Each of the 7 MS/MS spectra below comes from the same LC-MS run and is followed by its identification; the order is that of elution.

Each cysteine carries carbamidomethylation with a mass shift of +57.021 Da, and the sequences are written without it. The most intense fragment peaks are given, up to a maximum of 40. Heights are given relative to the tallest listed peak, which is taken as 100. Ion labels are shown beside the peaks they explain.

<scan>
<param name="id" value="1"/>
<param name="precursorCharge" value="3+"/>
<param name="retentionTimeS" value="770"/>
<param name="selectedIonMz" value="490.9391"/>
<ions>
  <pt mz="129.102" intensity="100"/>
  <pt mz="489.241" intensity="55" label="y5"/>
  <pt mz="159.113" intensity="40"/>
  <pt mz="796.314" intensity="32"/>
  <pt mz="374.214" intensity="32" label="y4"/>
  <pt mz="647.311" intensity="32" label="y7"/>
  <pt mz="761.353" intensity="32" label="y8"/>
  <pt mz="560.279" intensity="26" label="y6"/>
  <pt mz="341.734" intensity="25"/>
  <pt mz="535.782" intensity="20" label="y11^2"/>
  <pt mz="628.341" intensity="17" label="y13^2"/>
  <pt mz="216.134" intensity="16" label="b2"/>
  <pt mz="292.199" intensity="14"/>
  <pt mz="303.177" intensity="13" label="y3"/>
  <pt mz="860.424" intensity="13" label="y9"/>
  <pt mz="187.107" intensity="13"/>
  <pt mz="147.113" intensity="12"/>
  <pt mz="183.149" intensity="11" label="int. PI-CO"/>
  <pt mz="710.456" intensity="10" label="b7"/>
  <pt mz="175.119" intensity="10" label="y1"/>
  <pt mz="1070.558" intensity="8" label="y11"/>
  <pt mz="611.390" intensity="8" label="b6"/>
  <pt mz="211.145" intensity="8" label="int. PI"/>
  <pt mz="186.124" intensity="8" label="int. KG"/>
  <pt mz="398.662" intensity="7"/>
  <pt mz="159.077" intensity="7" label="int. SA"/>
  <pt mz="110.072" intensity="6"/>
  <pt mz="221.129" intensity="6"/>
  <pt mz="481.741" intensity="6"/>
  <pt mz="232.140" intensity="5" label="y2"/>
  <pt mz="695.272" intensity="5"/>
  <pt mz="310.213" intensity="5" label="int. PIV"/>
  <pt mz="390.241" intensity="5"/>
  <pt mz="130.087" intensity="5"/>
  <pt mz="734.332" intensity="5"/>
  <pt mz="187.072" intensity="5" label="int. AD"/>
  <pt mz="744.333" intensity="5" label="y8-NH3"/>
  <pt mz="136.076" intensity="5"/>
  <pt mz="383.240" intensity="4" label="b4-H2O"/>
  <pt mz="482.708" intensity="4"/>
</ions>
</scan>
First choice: SKGKPIVNSADAAGR
Confidence: firm, 99%
Mods: none
Share of listed intensity explained: 55%
Order taken from the database: S1-K2, G3-K4, P5-I6

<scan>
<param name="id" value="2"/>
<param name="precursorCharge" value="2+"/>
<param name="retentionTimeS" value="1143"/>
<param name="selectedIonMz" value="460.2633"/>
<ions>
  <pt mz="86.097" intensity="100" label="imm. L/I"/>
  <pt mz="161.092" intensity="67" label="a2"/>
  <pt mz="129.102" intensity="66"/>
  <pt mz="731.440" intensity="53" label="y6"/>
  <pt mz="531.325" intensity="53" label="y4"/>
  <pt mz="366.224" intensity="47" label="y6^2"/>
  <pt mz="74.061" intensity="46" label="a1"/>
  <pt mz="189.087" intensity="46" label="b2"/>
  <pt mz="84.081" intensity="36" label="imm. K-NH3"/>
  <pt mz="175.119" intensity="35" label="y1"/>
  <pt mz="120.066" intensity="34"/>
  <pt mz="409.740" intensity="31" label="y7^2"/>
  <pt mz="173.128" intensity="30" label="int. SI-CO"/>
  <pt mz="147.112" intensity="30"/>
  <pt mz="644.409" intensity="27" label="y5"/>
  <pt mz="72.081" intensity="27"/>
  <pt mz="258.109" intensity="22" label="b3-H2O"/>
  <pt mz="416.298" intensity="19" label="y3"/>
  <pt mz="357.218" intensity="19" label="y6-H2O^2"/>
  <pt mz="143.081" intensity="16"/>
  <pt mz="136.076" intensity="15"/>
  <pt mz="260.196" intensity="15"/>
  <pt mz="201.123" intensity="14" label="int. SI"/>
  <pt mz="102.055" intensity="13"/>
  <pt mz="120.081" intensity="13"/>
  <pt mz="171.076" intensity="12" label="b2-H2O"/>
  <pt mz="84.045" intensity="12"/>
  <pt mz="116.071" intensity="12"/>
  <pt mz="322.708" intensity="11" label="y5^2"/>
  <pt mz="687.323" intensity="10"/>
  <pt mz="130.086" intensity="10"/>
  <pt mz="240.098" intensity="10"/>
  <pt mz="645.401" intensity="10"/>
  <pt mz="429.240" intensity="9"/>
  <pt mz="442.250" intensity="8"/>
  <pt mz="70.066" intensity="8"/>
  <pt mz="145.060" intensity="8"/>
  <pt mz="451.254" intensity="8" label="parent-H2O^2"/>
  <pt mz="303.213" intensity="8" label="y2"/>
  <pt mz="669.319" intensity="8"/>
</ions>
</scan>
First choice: TSSIDLKR
Confidence: firm, 99%
Mods: none
Share of listed intensity explained: 67%
Order taken from the database: none

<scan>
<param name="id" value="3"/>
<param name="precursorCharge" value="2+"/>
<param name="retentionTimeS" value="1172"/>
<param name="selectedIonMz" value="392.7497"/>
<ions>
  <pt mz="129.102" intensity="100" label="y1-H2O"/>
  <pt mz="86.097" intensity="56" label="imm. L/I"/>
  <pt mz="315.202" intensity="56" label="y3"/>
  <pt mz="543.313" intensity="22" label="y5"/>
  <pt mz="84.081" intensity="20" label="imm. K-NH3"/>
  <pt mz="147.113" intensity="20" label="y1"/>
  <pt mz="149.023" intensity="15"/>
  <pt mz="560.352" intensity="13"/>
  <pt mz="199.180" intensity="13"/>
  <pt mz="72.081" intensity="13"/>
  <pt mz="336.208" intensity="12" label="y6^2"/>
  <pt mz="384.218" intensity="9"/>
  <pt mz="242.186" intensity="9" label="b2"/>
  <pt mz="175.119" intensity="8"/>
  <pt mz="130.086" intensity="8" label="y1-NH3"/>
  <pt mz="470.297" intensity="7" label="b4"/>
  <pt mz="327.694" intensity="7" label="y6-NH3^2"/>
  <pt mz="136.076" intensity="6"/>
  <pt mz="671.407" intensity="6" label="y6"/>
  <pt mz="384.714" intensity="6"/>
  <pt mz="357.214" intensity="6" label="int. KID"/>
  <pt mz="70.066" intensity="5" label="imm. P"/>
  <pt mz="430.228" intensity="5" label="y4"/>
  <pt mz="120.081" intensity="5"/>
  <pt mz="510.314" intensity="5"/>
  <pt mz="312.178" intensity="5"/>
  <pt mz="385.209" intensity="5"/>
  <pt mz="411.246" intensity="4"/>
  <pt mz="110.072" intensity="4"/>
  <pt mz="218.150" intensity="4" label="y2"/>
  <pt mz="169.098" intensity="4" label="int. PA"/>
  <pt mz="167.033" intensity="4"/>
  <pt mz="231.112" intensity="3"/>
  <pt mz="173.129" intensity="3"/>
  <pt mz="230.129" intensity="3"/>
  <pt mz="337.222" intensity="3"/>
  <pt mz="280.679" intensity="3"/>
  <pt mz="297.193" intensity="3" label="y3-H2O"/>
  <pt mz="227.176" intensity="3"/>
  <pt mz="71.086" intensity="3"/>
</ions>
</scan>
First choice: IKIDPAK
Confidence: firm, 99%
Mods: none
Share of listed intensity explained: 72%
Order taken from the database: none

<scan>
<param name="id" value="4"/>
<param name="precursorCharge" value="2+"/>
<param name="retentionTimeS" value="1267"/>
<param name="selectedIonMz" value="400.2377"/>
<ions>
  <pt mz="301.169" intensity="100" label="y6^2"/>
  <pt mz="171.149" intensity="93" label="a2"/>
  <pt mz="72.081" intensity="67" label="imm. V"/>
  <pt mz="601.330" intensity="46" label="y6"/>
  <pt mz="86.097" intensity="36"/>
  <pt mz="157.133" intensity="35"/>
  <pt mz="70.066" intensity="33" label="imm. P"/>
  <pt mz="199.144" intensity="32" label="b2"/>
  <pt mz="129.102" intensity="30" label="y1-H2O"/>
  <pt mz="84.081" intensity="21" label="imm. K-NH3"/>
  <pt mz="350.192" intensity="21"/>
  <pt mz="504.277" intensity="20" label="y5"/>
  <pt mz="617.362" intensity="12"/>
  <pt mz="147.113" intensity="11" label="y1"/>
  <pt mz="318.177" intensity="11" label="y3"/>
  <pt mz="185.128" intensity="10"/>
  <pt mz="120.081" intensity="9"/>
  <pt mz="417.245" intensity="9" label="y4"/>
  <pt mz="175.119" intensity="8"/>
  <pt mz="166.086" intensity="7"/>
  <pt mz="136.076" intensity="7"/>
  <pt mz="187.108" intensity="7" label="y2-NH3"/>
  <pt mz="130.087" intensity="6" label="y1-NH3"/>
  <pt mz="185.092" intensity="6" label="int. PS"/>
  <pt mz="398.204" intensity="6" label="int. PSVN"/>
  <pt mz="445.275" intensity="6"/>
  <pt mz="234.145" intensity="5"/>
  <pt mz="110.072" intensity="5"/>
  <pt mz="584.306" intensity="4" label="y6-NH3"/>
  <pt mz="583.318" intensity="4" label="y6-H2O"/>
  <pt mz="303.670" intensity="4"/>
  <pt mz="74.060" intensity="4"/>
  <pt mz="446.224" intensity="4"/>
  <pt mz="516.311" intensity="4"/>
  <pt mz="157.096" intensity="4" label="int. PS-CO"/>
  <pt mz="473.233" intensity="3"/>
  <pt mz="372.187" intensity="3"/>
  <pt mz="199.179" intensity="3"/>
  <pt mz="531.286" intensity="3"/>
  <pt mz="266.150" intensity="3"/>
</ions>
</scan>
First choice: VVPSVNGK
Confidence: firm, 98%
Mods: none
Share of listed intensity explained: 73%
Order taken from the database: N6-G7

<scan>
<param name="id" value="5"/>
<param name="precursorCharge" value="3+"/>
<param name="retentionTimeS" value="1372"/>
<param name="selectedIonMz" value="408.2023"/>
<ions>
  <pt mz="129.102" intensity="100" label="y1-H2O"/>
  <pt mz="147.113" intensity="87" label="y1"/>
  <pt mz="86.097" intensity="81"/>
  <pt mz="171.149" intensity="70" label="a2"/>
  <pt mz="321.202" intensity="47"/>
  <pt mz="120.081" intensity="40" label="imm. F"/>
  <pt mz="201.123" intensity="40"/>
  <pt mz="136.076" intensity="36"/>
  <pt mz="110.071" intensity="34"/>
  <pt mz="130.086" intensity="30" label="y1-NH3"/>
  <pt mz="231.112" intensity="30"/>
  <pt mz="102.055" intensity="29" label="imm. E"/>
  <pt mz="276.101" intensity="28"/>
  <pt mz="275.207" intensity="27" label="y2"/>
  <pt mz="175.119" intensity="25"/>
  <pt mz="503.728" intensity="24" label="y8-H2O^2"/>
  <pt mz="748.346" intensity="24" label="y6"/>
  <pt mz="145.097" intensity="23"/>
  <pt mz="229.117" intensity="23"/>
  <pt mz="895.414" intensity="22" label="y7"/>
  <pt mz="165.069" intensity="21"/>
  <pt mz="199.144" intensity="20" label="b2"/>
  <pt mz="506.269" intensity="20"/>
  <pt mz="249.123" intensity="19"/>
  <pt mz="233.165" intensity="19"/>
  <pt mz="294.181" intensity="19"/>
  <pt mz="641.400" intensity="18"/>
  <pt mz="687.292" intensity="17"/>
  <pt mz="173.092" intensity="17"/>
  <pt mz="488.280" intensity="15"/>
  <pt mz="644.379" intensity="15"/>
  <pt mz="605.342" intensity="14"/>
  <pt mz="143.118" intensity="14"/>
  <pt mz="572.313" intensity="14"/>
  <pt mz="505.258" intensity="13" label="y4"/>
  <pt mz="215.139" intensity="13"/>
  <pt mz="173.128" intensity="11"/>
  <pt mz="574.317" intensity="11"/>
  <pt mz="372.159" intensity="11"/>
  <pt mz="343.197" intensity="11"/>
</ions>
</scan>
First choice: VVEFNEDDKK
Confidence: firm, 99%
Mods: none
Share of listed intensity explained: 43%
Order taken from the database: N5-E6

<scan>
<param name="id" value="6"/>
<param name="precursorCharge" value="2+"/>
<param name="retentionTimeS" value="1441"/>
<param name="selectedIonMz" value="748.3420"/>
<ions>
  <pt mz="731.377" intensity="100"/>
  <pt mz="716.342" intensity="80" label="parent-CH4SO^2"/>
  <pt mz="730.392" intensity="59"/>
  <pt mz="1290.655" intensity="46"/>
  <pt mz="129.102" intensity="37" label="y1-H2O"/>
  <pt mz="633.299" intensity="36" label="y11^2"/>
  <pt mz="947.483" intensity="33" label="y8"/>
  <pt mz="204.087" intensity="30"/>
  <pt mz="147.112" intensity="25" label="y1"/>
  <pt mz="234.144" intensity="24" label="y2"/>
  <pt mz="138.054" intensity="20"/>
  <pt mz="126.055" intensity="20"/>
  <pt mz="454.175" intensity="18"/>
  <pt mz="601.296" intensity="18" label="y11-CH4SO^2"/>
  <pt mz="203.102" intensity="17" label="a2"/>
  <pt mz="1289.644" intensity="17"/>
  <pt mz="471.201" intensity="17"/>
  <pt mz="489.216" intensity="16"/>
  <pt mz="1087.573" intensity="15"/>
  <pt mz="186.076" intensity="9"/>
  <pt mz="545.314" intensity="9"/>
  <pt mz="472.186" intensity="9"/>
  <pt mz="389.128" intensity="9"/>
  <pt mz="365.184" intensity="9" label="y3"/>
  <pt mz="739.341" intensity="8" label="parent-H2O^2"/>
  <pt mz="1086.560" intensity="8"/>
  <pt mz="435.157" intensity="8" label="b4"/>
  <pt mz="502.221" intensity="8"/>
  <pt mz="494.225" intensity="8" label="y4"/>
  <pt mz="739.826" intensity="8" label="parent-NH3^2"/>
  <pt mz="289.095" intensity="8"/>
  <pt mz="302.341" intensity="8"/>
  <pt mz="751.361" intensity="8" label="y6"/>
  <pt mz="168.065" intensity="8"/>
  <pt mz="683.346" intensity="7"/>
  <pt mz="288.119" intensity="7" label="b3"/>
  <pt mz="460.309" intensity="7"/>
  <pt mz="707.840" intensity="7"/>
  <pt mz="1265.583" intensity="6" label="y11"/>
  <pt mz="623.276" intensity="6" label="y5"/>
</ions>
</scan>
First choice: TEGM[+15.9949]NPVKEEMSK
Confidence: firm, 99%
Mods: oxidation on M4
Share of listed intensity explained: 43%
Order taken from the database: T1-E2, P6-V7

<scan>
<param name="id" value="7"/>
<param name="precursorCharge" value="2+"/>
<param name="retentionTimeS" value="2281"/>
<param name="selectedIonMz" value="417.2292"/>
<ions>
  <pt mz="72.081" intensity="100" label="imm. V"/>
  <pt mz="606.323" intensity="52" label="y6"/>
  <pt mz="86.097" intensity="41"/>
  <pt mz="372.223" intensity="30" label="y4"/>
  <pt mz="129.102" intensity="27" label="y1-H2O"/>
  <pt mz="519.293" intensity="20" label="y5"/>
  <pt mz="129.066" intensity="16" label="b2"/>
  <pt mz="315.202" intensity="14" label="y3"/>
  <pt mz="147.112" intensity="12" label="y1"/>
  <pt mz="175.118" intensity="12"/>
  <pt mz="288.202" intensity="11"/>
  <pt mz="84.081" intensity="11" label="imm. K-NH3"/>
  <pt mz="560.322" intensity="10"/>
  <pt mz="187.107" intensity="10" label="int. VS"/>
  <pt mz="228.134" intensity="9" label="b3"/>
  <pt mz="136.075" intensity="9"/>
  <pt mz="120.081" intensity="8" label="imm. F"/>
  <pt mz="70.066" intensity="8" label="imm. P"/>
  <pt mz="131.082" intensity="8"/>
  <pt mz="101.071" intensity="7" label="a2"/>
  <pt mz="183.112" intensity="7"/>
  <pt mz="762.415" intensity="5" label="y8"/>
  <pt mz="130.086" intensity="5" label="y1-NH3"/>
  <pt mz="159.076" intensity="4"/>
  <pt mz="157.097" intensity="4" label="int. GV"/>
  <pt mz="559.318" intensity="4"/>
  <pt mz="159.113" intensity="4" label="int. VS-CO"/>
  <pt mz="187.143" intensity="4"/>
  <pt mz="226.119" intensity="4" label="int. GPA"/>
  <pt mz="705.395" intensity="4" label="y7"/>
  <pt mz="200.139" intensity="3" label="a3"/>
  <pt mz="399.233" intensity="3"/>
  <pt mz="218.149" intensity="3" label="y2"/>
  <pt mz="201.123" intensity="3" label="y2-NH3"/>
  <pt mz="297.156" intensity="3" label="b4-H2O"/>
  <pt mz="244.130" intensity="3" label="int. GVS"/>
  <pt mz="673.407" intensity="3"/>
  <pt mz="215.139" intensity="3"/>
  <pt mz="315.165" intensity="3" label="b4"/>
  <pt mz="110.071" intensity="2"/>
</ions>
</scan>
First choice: AGVSFGPAK
Confidence: firm, 99%
Mods: none
Share of listed intensity explained: 75%
Order taken from the database: none

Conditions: The digesting enzyme was trypsin.